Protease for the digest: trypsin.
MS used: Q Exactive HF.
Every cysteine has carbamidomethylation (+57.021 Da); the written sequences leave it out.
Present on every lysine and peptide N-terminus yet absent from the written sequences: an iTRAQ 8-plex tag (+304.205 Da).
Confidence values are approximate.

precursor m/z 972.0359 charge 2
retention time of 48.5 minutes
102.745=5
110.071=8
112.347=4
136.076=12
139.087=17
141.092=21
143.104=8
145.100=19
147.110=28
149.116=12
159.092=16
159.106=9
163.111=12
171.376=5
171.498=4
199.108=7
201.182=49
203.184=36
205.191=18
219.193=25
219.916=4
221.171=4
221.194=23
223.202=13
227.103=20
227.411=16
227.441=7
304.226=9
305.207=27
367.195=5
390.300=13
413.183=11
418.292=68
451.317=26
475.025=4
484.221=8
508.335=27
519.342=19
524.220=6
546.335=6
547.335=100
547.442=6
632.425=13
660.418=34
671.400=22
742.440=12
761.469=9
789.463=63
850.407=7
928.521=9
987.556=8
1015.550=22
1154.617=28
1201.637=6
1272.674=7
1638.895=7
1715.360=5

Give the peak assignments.
451.317 [y1 +K], 508.335 [y2 +G], 671.400 [y3 +Y], 742.440 [y4 +A], 928.521 [y5 +W], 1154.617 [y7 +PE], 418.292 [b1 +L], 547.335 [b2 +E], 660.418 [b3 +I], 789.463 [b4 +E], 1015.550 [b6 +PE], 1201.637 [b7 +W], 1272.674 [b8 +A], 390.300 [a1], 519.342 [a2], 632.425 [a3], 761.469 [a4], 987.556 [a6], 199.108 [int(EP-CO)], 227.103 [int(EP)], 413.183 [int(PEW)], 484.221 [int(PEWA)], 136.076 [immonium Y], 159.092 [immonium W]

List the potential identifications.
LEIEPEWAYGK - 0.99

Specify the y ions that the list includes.
y1, y2, y3, y4, y5 and y7.

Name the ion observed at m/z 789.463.
The ion b4 accounts for m/z 789.463: the first 4 residues (LEIE), charge 1+.